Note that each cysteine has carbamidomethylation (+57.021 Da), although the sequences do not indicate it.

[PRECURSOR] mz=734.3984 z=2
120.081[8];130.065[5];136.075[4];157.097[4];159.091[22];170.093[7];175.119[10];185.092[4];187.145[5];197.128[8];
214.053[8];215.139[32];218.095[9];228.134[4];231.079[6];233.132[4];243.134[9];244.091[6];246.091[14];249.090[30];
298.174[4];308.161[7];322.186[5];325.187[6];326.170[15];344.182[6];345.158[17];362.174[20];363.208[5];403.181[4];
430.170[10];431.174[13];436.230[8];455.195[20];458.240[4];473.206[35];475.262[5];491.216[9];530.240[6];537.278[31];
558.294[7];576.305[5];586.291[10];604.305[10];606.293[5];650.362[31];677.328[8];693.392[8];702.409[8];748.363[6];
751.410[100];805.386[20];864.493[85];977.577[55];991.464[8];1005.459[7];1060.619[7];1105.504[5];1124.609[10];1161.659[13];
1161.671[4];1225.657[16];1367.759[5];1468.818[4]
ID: EITM[Oxidation]LLTLTNFR
Confidence in the match: secure
Alternatives: none
Share of listed intensity explained: 65%
Bonds covered: 10 of 11
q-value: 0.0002
Observed mass: 1466.782 Da
Stretches of unproven order: E1-I2
Explained peaks:
175.12: y(1)
322.19: y(2)
436.23: y(3)
537.28: y(4)
650.36: y(5)
751.41: y(6)
864.49: y(7)
977.58: y(8)
1124.61: y(9)
1225.66: y(10)
243.13: b(2)
344.18: b(3)
491.22: b(4)
604.31: b(5)
1060.62: y(9)-CH4SO
1161.66: y(10)-CH4SO
326.17: b(3)-H2O
473.21: b(4)-H2O
586.29: b(5)-H2O
215.14: a(2)
576.31: a(5)
231.08: internal TM[Oxidation]-H2O
249.09: internal TM[Oxidation]
362.17: internal ITM[Oxidation]
120.08: immonium F

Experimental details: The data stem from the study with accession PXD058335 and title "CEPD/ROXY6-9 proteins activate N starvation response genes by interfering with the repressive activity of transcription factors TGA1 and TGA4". Sample source (organism): Arabidopsis thaliana. Proximity labeling (TurboID) was used to identify proteins near the glutaredoxin-like protein ROXY9/CEPD in Arabidopsis roots, to understand how CEPDs activate nitrogen starvation response genes through TGA1/TGA4 transcription factors. Roots from UBQ10:HA2-TurboID-ROXY9 lines (cepd quadruple mutant background) and a UBQ10:HA2-TurboID control line, grown under full-nutrition or full-to-low nitrogen transfer regimes, were biotin-labeled in 4 independent experiments. Sample details: strain: Col-0; material: root; treatment: biotin 150 µM, 1 h; extract: streptavidin pull-down of biotinylated proteins. The protease here was trypsin. MS used: Q Exactive HF. Note that fragments of known charge are reported as if singly charged.